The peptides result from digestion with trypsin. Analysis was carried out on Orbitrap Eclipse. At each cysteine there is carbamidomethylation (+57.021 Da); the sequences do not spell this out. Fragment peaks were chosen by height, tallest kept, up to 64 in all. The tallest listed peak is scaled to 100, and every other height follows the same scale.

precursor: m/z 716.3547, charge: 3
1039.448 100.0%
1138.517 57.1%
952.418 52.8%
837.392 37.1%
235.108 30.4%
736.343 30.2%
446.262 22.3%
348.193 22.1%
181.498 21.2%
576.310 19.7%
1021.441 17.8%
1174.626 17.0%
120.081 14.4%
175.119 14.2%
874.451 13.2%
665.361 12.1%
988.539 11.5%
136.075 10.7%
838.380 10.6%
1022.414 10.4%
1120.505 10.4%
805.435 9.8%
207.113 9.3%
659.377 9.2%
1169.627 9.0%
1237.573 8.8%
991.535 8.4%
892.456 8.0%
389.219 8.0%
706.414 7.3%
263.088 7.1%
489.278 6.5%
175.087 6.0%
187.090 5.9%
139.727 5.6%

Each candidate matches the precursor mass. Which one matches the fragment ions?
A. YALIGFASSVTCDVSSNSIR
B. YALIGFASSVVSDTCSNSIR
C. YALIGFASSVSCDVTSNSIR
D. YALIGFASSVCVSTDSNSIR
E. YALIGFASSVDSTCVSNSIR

B
Matched b and y ions stand at 8 for A, 11 for B, 8 for C, 8 for D and 8 for E.

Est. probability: 0.99
Fragment ions:
1039.448 y9
1138.517 y10
952.418 y8
837.392 y7
235.108 b2
736.343 y6
348.193 b3
576.310 y5
1021.441 y9-H2O
120.081 imm. F
175.119 y1
665.361 b6
136.075 imm. Y
1022.414 y9-NH3
1120.505 y10-H2O
207.113 a2
991.535 b10-H2O
892.456 b9-H2O
389.219 IGFA internal
489.278 y4